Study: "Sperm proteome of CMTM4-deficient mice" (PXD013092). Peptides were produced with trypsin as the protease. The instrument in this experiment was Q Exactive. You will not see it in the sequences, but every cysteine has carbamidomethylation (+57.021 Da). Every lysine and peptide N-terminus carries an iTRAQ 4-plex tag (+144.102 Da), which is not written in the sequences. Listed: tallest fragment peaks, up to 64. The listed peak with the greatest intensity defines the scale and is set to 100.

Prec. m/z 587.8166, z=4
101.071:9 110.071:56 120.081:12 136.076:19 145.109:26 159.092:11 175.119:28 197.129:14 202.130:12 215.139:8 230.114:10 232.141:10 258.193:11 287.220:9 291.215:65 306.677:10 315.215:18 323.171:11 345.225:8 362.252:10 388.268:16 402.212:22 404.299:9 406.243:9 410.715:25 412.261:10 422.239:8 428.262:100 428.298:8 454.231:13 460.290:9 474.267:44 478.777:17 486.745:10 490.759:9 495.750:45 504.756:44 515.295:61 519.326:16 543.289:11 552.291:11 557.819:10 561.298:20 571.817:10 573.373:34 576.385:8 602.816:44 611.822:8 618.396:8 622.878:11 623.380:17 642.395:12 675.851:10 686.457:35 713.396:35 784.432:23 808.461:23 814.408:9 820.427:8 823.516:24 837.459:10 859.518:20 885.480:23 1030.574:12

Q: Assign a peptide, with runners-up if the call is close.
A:
1) KACGDSTLTQITAGLDPVGR [99%]

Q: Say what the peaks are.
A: imm(Q) 101.071 | cleaved tag 145.109 | y(1) 175.119 | internal TAG 230.114 | y(2) 232.141 | b(5)++ 410.715 | y(4) 428.262 | b(6)++ 454.231 | b(7)-H2O++ 495.750 | b(7)++ 504.756 | y(5) 543.289 | b(8)-H2O++ 552.291 | b(8)++ 561.298 | b(9)-H2O++ 602.816 | b(9)++ 611.822 | b(10)++ 675.851 | y(7) 713.396 | y(8) 784.432 | b(5) 820.427 | y(9) 885.480

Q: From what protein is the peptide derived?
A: Guanine nucleotide-binding protein G(I)/G(S)/G(T) subunit beta-2 (Gnb2, P62880), residues 23 to 42.

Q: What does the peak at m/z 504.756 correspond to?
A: The m/z 504.756 peak is b(7)++, meaning the first 7 residues (KACGDST), charge 2+.